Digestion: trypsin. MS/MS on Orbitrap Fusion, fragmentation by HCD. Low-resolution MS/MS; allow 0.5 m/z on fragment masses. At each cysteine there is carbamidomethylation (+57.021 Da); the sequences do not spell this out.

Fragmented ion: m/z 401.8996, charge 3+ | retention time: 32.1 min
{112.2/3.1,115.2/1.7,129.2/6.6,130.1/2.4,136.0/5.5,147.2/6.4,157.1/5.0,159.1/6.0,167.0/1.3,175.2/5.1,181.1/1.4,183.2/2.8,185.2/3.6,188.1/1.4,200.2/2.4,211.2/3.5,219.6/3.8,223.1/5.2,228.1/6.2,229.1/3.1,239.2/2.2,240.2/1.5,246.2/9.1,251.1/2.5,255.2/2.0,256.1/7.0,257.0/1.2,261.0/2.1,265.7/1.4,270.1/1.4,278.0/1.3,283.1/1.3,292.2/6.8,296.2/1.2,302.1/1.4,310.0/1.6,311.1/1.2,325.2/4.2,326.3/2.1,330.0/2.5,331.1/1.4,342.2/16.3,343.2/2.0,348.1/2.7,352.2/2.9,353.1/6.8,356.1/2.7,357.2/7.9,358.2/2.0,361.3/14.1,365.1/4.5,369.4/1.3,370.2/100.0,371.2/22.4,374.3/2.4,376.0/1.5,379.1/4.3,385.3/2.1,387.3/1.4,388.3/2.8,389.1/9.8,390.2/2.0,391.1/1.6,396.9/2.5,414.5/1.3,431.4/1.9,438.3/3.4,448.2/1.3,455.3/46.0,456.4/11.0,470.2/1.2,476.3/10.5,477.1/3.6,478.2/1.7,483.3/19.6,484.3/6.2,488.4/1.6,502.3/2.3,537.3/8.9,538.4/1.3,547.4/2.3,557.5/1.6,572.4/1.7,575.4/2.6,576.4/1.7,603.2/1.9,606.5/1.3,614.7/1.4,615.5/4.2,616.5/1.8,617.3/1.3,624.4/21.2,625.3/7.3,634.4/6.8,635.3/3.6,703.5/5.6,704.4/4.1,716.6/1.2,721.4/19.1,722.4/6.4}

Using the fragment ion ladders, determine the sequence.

Since the precursor at m/z 401.8996 has charge 3+, its neutral mass is 1202.677 Da.

Series: y; read from: C-terminus; start: water plus a proton (19.018):
y1 147.2: +128.2 = K/Q
y2 246.2: +99.0 = V
y3 374.3: +128.1 = K/Q
y4 537.3: +163.0 = Y
y5 624.4: +87.1 = S
y6 721.4: +97.0 = P
Subtracting the last y ion from MH+: 482.3 = an unassigned stretch

Start at 1.007 (a proton) and follow the b series from the N-terminus:
b2 256.1: +255.1 = possibly R + V
b3 370.2: +114.1 = N
b4 483.3: +113.1 = L/I

Together the steps give [gap 255.1]NLPSY(K/Q)V(K/Q), with each open stretch written as its mass. L stands for leucine or isoleucine, which have the same mass.

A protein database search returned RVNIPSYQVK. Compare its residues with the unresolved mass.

RV accounts for the 255.1 gap (calc. 255.170).
The peptide's calculated mass is 1202.677 Da.

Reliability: 99%
Explained peaks: 136.0 (immonium Y), 147.2 (y_1), 239.2 (b_2-NH3), 246.2 (y_2), 256.1 (b_2), 342.2 (a_3), 361.3 (y_6 2+), 370.2 (b_3), 371.2 (b_3 13C), 374.3 (y_3), 455.3 (a_4), 483.3 (b_4), 484.3 (b_4 13C), 537.3 (y_4), 538.4 (y_4 13C), 624.4 (y_5), 625.3 (y_5 13C), 721.4 (y_6), 722.4 (y_6 13C)